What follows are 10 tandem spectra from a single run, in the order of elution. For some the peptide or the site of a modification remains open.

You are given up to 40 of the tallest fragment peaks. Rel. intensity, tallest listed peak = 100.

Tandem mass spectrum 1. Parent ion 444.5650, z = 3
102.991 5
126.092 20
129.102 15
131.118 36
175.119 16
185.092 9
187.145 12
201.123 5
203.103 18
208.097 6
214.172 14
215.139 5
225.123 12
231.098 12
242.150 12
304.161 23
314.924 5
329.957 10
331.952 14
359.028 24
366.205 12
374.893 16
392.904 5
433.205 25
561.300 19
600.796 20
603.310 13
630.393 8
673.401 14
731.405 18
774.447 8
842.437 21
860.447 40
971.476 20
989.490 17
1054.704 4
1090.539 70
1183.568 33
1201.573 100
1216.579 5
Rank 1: LQTEEKK[+42.0106]EER, 0.50 / LQTEEK[+42.0106]KEER, 0.45
Localization is not certain.
Peaks accounted for for the leading candidate:
102.991 5 n/a
126.092 20 imm K(ac)-NH3
129.102 15 n/a
131.118 36 n/a
175.119 16 y1
185.092 9 n/a
187.145 12 n/a
201.123 5 n/a
203.103 18 int(TE-CO)
208.097 6 n/a
214.172 14 n/a
215.139 5 n/a
225.123 12 b2-NH3
231.098 12 int(TE)
242.150 12 b2
304.161 23 y2
314.924 5 n/a
329.957 10 n/a
331.952 14 n/a
359.028 24 n/a
366.205 12 y5²⁺
374.893 16 n/a
392.904 5 n/a
433.205 25 y3
561.300 19 n/a
600.796 20 y9-H2O²⁺
603.310 13 y4
630.393 8 n/a
673.401 14 n/a
731.405 18 y5
774.447 8 n/a
842.437 21 y6-H2O
860.447 40 y6
971.476 20 y7-H2O
989.490 17 y7
1054.704 4 n/a
1090.539 70 y8
1183.568 33 n/a
1201.573 100 y9-NH3
1216.579 5 n/a

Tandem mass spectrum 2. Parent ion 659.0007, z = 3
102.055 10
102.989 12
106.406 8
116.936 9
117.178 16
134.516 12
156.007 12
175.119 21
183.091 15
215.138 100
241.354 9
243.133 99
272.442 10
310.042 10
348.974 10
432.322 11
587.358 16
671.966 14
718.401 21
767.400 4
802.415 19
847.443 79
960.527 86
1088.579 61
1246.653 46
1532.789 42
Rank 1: LEEAGGATSAQIEMNK[+42.0106]KR, 0.65 / LEEAGGATSAQIEMNKK[+42.0106]R, 0.35
Localization is not certain.
Peaks accounted for for the leading candidate:
102.055 10 imm E
102.989 12 n/a
106.406 8 n/a
116.936 9 n/a
117.178 16 n/a
134.516 12 n/a
156.007 12 n/a
175.119 21 y1
183.091 15 n/a
215.138 100 a2
241.354 9 n/a
243.133 99 b2
272.442 10 n/a
310.042 10 n/a
348.974 10 n/a
432.322 11 n/a
587.358 16 y4
671.966 14 n/a
718.401 21 y5
767.400 4 n/a
802.415 19 y15²⁺
847.443 79 y6
960.527 86 y7
1088.579 61 y8
1246.653 46 y10
1532.789 42 y14

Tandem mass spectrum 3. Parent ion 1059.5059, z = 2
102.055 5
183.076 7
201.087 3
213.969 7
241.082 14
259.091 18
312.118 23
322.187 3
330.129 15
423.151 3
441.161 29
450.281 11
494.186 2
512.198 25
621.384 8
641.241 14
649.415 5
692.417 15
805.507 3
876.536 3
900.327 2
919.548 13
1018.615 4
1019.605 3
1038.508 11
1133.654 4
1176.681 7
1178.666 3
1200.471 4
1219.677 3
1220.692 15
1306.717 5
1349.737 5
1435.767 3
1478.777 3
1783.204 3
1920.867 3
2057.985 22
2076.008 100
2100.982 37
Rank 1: [-17.0265]-QAEEAEEQANTNLSK[+42.0106]FRK, 0.85 / something else, 0.15
Error: -2.5 ppm
Bond coverage: 6 of 17
Peaks accounted for:
102.055 5 imm E
183.076 7 b2
201.087 3 n/a
213.969 7 n/a
241.082 14 n/a
259.091 18 n/a
312.118 23 b3
322.187 3 n/a
330.129 15 int(AEE)
423.151 3 b4-H2O
441.161 29 b4
450.281 11 y3
494.186 2 b5-H2O
512.198 25 b5
621.384 8 n/a
641.241 14 b6
649.415 5 n/a
692.417 15 n/a
805.507 3 n/a
876.536 3 n/a
900.327 2 n/a
919.548 13 n/a
1018.615 4 n/a
1019.605 3 n/a
1038.508 11 n/a
1133.654 4 n/a
1176.681 7 n/a
1178.666 3 n/a
1200.471 4 n/a
1219.677 3 n/a
1220.692 15 n/a
1306.717 5 n/a
1349.737 5 n/a
1435.767 3 n/a
1478.777 3 n/a
1783.204 3 n/a
1920.867 3 n/a
2057.985 22 n/a
2076.008 100 n/a
2100.982 37 n/a

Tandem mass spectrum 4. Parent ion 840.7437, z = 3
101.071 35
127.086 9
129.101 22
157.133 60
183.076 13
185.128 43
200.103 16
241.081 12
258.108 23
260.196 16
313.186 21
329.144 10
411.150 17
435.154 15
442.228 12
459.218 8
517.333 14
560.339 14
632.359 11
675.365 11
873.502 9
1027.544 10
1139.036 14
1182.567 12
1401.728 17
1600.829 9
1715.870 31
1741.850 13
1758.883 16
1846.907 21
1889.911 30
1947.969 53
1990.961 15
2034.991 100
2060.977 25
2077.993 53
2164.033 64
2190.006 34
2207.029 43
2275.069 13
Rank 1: LAQESTM[+15.9949]DVENDK[+42.0106]QQLDEKLK, 0.90
Error: +1.3 ppm
Bond coverage: 7 of 20
Peaks accounted for:
101.071 35 imm Q
127.086 9 n/a
129.101 22 y1-H2O
157.133 60 a2
183.076 13 n/a
185.128 43 b2
200.103 16 n/a
241.081 12 n/a
258.108 23 n/a
260.196 16 y2
313.186 21 b3
329.144 10 int(AQE)
411.150 17 n/a
435.154 15 n/a
442.228 12 b4
459.218 8 n/a
517.333 14 y4
560.339 14 n/a
632.359 11 y5
675.365 11 n/a
873.502 9 y7
1027.544 10 n/a
1139.036 14 n/a
1182.567 12 n/a
1401.728 17 n/a
1600.829 9 n/a
1715.870 31 n/a
1741.850 13 n/a
1758.883 16 n/a
1846.907 21 n/a
1889.911 30 n/a
1947.969 53 n/a
1990.961 15 n/a
2034.991 100 n/a
2060.977 25 y17-H2O
2077.993 53 n/a
2164.033 64 n/a
2190.006 34 y18-H2O
2207.029 43 n/a
2275.069 13 n/a

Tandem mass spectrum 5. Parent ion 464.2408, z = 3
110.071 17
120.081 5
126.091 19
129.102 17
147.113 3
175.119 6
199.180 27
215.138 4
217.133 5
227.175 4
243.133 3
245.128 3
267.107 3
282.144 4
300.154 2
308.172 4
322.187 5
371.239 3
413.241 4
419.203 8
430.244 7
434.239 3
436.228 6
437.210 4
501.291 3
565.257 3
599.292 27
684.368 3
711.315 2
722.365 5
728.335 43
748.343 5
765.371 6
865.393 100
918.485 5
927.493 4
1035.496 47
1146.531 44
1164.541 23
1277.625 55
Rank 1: LLEK[+42.0106]HEYNFR, 0.99
Error: -2.5 ppm
Bond coverage: 9 of 9
Peaks accounted for:
110.071 17 imm H
120.081 5 imm F
126.091 19 imm K(ac)-NH3
129.102 17 n/a
147.113 3 n/a
175.119 6 y1
199.180 27 a2
215.138 4 int(LE-CO)
217.133 5 n/a
227.175 4 b2
243.133 3 int(LE)
245.128 3 n/a
267.107 3 int(HE)
282.144 4 int(EK[+42.0106]-H2O)
300.154 2 int(EK[+42.0106])
308.172 4 int(K[+42.0106]H)
322.187 5 y2
371.239 3 n/a
413.241 4 int(LEK[+42.0106])
419.203 8 y3-NH3
430.244 7 n/a
434.239 3 n/a
436.228 6 y3
437.210 4 int(EK[+42.0106]H)
501.291 3 n/a
565.257 3 n/a
599.292 27 y4
684.368 3 n/a
711.315 2 n/a
722.365 5 n/a
728.335 43 y5
748.343 5 n/a
765.371 6 n/a
865.393 100 y6
918.485 5 n/a
927.493 4 n/a
1035.496 47 y7
1146.531 44 y8-H2O
1164.541 23 y8
1277.625 55 y9

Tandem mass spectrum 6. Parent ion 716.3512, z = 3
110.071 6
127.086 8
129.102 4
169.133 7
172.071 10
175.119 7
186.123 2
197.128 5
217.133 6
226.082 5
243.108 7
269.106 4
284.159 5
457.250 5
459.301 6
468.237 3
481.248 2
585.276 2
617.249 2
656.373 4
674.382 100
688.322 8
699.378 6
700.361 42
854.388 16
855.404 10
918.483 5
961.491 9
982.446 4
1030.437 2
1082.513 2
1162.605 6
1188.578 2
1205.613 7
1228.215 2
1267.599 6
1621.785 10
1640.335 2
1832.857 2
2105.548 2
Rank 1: NGAPVSPSK[+42.0106]WVQPHWSGDR, 0.90
Error: -1.2 ppm
Bond coverage: 7 of 18
Peaks accounted for:
110.071 6 imm H
127.086 8 n/a
129.102 4 n/a
169.133 7 n/a
172.071 10 b2
175.119 7 y1
186.123 2 n/a
197.128 5 n/a
217.133 6 n/a
226.082 5 b3-NH3
243.108 7 b3
269.106 4 n/a
284.159 5 int(PVS)
457.250 5 n/a
459.301 6 n/a
468.237 3 n/a
481.248 2 n/a
585.276 2 n/a
617.249 2 n/a
656.373 4 n/a
674.382 100 n/a
688.322 8 n/a
699.378 6 n/a
700.361 42 n/a
854.388 16 y7
855.404 10 n/a
918.483 5 n/a
961.491 9 n/a
982.446 4 y8
1030.437 2 n/a
1082.513 2 n/a
1162.605 6 n/a
1188.578 2 n/a
1205.613 7 n/a
1228.215 2 n/a
1267.599 6 y10
1621.785 10 y13
1640.335 2 n/a
1832.857 2 n/a
2105.548 2 n/a

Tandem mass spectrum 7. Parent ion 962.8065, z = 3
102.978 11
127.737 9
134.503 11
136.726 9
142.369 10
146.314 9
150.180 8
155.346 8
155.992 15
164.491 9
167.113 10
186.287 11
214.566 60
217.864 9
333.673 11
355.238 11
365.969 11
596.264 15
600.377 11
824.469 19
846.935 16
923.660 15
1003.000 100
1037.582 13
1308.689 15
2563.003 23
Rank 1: FYTK[+42.0106]WNPGASPADTGDVNVHSGIIAAR, 0.60 / something else, 0.40
Peaks accounted for:
102.978 11 n/a
127.737 9 n/a
134.503 11 n/a
136.726 9 n/a
142.369 10 n/a
146.314 9 n/a
150.180 8 n/a
155.346 8 n/a
155.992 15 n/a
164.491 9 n/a
167.113 10 n/a
186.287 11 n/a
214.566 60 n/a
217.864 9 n/a
333.673 11 n/a
355.238 11 n/a
365.969 11 n/a
596.264 15 n/a
600.377 11 y6
824.469 19 y8
846.935 16 y17²⁺
923.660 15 n/a
1003.000 100 y21²⁺
1037.582 13 y10
1308.689 15 y13
2563.003 23 n/a

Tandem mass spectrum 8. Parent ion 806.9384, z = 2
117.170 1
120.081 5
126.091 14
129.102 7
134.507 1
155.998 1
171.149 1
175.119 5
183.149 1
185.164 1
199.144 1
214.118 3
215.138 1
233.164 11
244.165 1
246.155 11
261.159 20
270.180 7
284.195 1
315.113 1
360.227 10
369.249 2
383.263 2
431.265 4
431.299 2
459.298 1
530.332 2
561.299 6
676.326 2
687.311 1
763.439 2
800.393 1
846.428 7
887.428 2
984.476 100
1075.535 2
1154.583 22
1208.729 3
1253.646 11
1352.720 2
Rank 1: LFVVK[+42.0106]PSLYYDAR, 0.99
Error: -2.4 ppm
Bond coverage: 9 of 12
Peaks accounted for:
117.170 1 n/a
120.081 5 imm F
126.091 14 imm K(ac)-NH3
129.102 7 n/a
134.507 1 n/a
155.998 1 n/a
171.149 1 int(VV-CO)
175.119 5 y1
183.149 1 n/a
185.164 1 n/a
199.144 1 int(VV)
214.118 3 n/a
215.138 1 n/a
233.164 11 a2
244.165 1 n/a
246.155 11 y2
261.159 20 b2
270.180 7 int(VK[+42.0106])
284.195 1 n/a
315.113 1 n/a
360.227 10 b3
369.249 2 int(VVK[+42.0106])
383.263 2 n/a
431.265 4 n/a
431.299 2 a4
459.298 1 b4
530.332 2 n/a
561.299 6 n/a
676.326 2 n/a
687.311 1 y5
763.439 2 n/a
800.393 1 y6
846.428 7 n/a
887.428 2 y7
984.476 100 y8
1075.535 2 n/a
1154.583 22 y9
1208.729 3 n/a
1253.646 11 y10
1352.720 2 y11

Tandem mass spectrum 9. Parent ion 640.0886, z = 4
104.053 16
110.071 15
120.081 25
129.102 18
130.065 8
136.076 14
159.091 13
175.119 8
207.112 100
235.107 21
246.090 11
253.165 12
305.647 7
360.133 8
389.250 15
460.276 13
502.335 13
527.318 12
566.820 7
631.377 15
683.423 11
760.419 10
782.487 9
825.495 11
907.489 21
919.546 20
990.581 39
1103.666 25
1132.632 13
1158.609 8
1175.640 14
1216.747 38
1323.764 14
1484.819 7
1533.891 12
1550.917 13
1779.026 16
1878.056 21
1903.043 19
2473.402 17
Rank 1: SFMNNWEVYK[+42.0106]LLAHVRPPVSK, 0.90
Error: -2.3 ppm
Bond coverage: 8 of 20
Peaks accounted for:
104.053 16 imm M
110.071 15 imm H
120.081 25 imm F
129.102 18 y1-H2O
130.065 8 n/a
136.076 14 imm Y
159.091 13 imm W
175.119 8 n/a
207.112 100 a2
235.107 21 b2
246.090 11 int(MN)
253.165 12 n/a
305.647 7 n/a
360.133 8 int(MNN)
389.250 15 n/a
460.276 13 y8²⁺
502.335 13 n/a
527.318 12 y5
566.820 7 n/a
631.377 15 n/a
683.423 11 y6
760.419 10 n/a
782.487 9 y7
825.495 11 n/a
907.489 21 n/a
919.546 20 y8
990.581 39 y9
1103.666 25 y10
1132.632 13 n/a
1158.609 8 n/a
1175.640 14 n/a
1216.747 38 y11
1323.764 14 n/a
1484.819 7 n/a
1533.891 12 n/a
1550.917 13 n/a
1779.026 16 n/a
1878.056 21 n/a
1903.043 19 n/a
2473.402 17 n/a

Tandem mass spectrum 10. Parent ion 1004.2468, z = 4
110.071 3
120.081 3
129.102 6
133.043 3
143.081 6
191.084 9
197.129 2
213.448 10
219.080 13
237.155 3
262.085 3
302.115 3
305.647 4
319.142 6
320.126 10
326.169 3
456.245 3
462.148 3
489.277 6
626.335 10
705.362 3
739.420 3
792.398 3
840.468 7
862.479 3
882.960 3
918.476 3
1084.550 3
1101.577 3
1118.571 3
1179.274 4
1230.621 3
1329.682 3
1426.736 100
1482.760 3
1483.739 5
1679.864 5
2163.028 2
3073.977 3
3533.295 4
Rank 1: SMTC[+57.0215]PSTGLEEDVLFHIGK[+42.0106]VASSVPVENFTIHGGLSR, 0.90
Error: -2.0 ppm
Bond coverage: 10 of 36
Peaks accounted for:
110.071 3 imm H
120.081 3 imm F
129.102 6 n/a
133.043 3 imm C(cam)
143.081 6 n/a
191.084 9 a2
197.129 2 int(VP)
213.448 10 n/a
219.080 13 b2
237.155 3 n/a
262.085 3 int(TC[+57.0215])
302.115 3 b3-H2O
305.647 4 n/a
319.142 6 n/a
320.126 10 b3
326.169 3 int(PVE)
456.245 3 int(PSTGL)
462.148 3 b4-H2O
489.277 6 y5
626.335 10 y6
705.362 3 y13-NH3²⁺
739.420 3 y7
792.398 3 n/a
840.468 7 y8
862.479 3 n/a
882.960 3 n/a
918.476 3 n/a
1084.550 3 y10-NH3
1101.577 3 y10
1118.571 3 n/a
1179.274 4 n/a
1230.621 3 y11
1329.682 3 y12
1426.736 100 y13
1482.760 3 n/a
1483.739 5 n/a
1679.864 5 n/a
2163.028 2 n/a
3073.977 3 n/a
3533.295 4 n/a

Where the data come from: In terms of species, the sample is from Mus musculus. The study asks how reduced PABPN1 levels cause muscle wasting by comparing proteome and acetylome of mouse muscles expressing shRNA against PABPN1 with control muscles. Acetylated peptides were enriched with anti-acetyl-lysine beads and analysed alongside total proteomes. The digest was prepared with trypsin. Instrument used: Q Exactive.